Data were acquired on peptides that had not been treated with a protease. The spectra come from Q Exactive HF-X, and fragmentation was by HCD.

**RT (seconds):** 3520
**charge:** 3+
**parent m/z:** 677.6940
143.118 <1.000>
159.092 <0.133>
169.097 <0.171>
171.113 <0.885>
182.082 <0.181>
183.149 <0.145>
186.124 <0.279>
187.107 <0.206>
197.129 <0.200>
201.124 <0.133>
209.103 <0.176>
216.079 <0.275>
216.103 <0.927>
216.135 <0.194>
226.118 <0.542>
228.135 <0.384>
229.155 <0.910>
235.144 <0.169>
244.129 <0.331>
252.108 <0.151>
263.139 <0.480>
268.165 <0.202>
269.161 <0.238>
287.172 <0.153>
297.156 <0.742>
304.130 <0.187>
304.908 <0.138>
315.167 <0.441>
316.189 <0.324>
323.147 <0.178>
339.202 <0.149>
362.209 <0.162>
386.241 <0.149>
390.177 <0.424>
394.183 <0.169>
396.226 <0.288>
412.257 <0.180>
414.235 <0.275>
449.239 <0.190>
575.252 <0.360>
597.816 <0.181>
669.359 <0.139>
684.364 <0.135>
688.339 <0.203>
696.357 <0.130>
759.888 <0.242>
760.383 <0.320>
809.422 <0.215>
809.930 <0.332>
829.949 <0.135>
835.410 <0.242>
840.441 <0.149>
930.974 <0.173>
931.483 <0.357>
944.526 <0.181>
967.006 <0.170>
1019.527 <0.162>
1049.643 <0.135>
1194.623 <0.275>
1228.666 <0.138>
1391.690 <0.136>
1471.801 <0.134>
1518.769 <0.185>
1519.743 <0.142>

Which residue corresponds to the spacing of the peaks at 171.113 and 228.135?
Difference 57.022, in line with glycine (G) (residue mass 57.021).

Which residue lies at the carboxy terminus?
Residue: tyrosine (Y).

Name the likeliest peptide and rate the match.
VAGSVVGAGADKALFIANHAY - 99%

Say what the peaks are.
  143.118 a2
  171.113 b2
  297.156 b4-H2O
  226.118 GSV-H2O internal
  315.167 b4
  390.177 y3
  228.135 b3
  575.252 y5
  931.483 y19^2 iso1
  809.930 y16^2 iso1
  244.129 GSV internal
  396.226 b5-H2O
  414.235 b5
  835.410 y7
  759.888 y15^2
  809.422 y16^2
  688.339 y6
  1518.769 y15
  182.082 y1
  323.147 ANH internal
  930.974 y19^2
  394.183 ANHA internal
  1019.527 y9
  287.172 a4
  386.241 a5